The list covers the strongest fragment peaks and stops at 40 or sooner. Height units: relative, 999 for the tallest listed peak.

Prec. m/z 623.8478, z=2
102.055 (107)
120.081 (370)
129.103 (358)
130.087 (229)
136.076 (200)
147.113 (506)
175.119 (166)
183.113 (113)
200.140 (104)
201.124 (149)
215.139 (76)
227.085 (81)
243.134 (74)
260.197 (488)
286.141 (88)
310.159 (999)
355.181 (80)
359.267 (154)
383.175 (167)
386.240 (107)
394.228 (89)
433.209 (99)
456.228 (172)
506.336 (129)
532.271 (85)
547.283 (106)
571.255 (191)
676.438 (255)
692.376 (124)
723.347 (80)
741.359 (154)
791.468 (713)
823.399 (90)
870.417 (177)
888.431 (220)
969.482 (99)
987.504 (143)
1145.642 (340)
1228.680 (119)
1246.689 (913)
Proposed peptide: TK[Biotin]DGLFVLK
Assignment confidence: low
Runners-up: nothing close
Assignments: 147.113 (y1), 260.197 (y2), 359.267 (y3), 506.336 (y4), 676.438 (y6), 791.468 (y7), 1145.642 (y8), 456.228 (b2), 571.255 (b3), 741.359 (b5), 888.431 (b6), 987.504 (b7), 129.103 (y1-H2O), 130.087 (y1-NH3), 723.347 (b5-H2O), 870.417 (b6-H2O), 969.482 (b7-H2O), 1246.689 (precursor), 286.141 (int DGL), 433.209 (int DGLF), 120.081 (immonium F)

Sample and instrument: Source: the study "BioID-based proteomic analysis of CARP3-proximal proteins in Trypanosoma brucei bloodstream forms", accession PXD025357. Organism: Trypanosoma brucei. Recorded for this sample: material: cells; time: bloodstream form. The digest was prepared with trypsin. MS/MS acquired on Q Exactive. The peak lists were processed by MaxQuant, which moves fragments of known charge to their 1+ m/z.